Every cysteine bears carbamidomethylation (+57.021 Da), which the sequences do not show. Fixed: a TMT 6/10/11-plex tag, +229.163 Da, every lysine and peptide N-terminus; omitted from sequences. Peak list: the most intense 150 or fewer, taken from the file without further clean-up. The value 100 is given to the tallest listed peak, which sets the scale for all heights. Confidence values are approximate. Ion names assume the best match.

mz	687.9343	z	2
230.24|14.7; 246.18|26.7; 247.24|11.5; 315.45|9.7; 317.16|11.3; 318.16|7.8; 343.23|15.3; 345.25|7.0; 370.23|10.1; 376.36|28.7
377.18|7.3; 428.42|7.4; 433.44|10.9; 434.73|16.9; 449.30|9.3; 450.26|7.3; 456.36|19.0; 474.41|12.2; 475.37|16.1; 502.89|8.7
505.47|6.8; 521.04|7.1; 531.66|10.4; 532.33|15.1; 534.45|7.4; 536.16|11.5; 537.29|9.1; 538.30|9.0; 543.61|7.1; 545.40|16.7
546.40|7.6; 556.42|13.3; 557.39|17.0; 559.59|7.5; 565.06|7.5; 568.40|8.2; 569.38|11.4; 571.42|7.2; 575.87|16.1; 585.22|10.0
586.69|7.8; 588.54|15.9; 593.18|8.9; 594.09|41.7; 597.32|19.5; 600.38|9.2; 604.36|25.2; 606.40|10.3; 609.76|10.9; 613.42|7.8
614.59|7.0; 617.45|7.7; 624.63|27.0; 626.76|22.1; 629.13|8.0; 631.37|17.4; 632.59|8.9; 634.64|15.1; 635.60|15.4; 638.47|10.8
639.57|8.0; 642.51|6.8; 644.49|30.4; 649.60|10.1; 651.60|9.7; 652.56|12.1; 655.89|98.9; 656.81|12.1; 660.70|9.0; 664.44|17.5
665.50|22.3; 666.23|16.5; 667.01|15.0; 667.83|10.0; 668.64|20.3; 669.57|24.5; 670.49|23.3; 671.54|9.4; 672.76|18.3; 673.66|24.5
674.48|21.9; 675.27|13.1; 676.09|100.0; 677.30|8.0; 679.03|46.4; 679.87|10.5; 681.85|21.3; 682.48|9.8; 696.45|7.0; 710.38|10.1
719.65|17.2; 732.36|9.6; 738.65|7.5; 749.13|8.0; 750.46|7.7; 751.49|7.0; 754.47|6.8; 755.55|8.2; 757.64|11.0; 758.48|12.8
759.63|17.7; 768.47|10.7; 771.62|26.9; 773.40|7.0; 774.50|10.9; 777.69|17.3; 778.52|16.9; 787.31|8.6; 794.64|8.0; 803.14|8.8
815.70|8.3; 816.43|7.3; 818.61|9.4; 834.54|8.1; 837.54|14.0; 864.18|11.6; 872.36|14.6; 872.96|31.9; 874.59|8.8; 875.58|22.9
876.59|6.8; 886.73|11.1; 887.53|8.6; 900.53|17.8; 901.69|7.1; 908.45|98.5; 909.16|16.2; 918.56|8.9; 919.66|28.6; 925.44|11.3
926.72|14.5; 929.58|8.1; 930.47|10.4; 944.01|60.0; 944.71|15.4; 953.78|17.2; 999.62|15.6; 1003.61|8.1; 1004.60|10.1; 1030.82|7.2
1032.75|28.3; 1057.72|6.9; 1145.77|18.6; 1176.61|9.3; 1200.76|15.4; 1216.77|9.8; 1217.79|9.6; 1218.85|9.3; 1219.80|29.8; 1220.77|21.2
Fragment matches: 376.36 y1 +K; 475.37 y2 +V; 818.61 y5 +VDE; 919.66 y6 +T; 1032.75 y7 +L; 456.36 b2 +IL; 771.62 b5 +TVD; 900.53 b6 +E; 999.62 b7 +V; 315.45 a1; 428.42 a2; 679.03 precursor-H2O^2; 377.18 y1 13C
Putative peptide: ILTVDEVK
Est. probability: 90%
Modified residues: only the fixed ones
Theoretical neutral mass: 1373.8536 Da
Bond coverage: 6 of 7
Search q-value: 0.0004
Protein: UDP-glucose:glycoprotein glucosyltransferase 1 (Uggt2, E9Q4X2)
Taxon: Mus musculus
Order not shown by the fragments: V4-D5

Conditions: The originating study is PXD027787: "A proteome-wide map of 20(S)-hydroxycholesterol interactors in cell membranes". The sample material stems from Mus musculus. The sample: strain: NIH3T3; material: cell lysate; extract: biotinylated 20(S)-hydroxycholesterol probe pulldown; method: TMT10plex labelling, real-time search. enzyme=trypsin. The technique used to fragment the peptides was CID. Fragment m/z values are accurate only to about 0.5.